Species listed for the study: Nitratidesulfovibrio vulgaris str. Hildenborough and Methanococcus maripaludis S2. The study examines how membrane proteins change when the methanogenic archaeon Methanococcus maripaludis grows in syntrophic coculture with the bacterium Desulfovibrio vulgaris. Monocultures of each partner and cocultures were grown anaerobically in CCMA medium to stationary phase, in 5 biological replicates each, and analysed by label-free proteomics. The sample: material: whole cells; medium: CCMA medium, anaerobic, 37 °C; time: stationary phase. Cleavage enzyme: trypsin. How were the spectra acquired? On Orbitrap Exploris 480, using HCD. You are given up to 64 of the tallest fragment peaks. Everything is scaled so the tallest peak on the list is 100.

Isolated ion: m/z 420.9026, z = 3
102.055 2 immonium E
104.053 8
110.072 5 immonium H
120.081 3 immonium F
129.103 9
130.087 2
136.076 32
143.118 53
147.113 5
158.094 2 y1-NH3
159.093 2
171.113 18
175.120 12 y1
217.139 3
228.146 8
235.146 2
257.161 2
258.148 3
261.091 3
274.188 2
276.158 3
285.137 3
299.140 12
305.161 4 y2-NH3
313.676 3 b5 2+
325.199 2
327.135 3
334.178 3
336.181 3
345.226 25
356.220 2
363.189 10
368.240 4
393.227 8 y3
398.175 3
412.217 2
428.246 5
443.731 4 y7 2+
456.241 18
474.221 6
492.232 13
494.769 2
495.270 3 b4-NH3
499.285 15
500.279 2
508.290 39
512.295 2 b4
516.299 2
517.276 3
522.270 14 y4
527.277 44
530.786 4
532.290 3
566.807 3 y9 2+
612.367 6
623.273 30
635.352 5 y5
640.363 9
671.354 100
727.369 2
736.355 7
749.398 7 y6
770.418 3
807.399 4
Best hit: KVFHNIEAFR
Confidence in the match: 90%
Competing matches: nothing close
Molecular formula: C59H89N17O14; Monoisotopic mass: 1259.6775 Da; Backbone bonds with an ion: 7 of 9; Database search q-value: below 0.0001; From protein: Radical SAM domain protein (DVU_3018, Q726T8); Precursor neutral mass: 1259.686 Da; Residues whose order the peaks leave open: V2-F3, A8-F9
Looks chimeric with: RAPMAIMESEK, charge 3, m/z 421.55; its peaks: y1 147.113, b2 228.146, y2 276.158, b3 325.199, y3 363.189, b4 456.241, y4 492.232, b5 527.277, y5 623.273, b6 640.363, y6 736.355, y7 807.399